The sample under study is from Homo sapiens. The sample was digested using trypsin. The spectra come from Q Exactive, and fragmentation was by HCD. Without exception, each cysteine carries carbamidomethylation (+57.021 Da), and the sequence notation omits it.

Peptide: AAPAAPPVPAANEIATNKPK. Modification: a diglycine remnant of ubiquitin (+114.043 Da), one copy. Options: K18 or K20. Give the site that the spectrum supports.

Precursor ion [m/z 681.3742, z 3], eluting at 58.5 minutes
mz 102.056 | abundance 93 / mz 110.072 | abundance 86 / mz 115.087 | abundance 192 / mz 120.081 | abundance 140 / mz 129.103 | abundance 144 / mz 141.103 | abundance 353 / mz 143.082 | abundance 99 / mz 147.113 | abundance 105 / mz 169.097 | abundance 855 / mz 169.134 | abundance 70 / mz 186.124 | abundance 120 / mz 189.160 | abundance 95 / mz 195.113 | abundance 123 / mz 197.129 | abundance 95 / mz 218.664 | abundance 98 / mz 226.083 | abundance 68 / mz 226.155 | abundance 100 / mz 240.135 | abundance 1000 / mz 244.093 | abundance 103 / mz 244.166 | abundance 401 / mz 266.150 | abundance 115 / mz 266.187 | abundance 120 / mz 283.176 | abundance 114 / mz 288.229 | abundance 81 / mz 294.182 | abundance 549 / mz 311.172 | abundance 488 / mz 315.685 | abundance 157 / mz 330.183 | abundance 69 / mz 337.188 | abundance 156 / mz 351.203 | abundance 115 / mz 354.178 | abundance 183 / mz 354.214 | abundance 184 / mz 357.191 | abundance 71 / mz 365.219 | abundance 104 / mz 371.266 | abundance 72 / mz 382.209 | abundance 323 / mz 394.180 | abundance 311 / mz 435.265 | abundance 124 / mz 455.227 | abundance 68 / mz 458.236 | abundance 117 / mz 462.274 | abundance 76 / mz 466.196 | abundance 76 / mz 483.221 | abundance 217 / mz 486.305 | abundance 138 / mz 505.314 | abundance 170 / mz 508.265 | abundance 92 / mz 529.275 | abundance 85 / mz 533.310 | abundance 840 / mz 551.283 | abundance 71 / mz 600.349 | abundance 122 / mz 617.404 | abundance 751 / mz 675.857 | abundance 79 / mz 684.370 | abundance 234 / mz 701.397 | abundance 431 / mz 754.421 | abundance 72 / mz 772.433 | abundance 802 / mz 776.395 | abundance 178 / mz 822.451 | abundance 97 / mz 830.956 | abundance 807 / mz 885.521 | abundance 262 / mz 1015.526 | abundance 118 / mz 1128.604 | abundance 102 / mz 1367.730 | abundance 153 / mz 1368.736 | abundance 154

The modification is located at K18, i.e. AAPAAPPVPAANEIATNK(+114.04)PK. Evidence: y1 at 147.113 and y2 at 244.166. Fits K18. Does not fit K20.

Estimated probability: 99%
Interpreted peaks: b3 at 240.135; internal AP at 169.097; internal PAAPPV at 533.310; y15++ at 830.956; b9 at 772.433; internal PPV at 294.182; b4 at 311.172; y5 at 701.397; y2 at 244.166; internal AP-CO at 141.103; b5 at 382.209; y7 at 885.521; y12++ at 684.370; internal PAANE at 483.221; a2 at 115.087; a5 at 354.214; internal PAAN at 354.178; internal PAAP at 337.188; y12 13C at 1368.736; y12 at 1367.730; y1-H2O at 129.103; y3 at 486.305; internal PP at 195.113; y4 at 600.349; internal TNK(+114.04) at 458.236; internal APP at 266.150; y5++ at 351.203; a4 at 283.176; y1 at 147.113; internal APPV at 365.219; internal NE at 244.093; y9 at 1128.604; y2-H2O at 226.155; b2 at 143.082; y15-NH3++ at 822.451; internal PV at 197.129; imm E at 102.056; internal ATNK(+114.04) at 529.275; y12-NH3++ at 675.857; internal PPVPA at 462.274; b9-H2O at 754.421; internal NK(+114.04) at 357.191; internal PV-CO at 169.134; internal NE-H2O at 226.083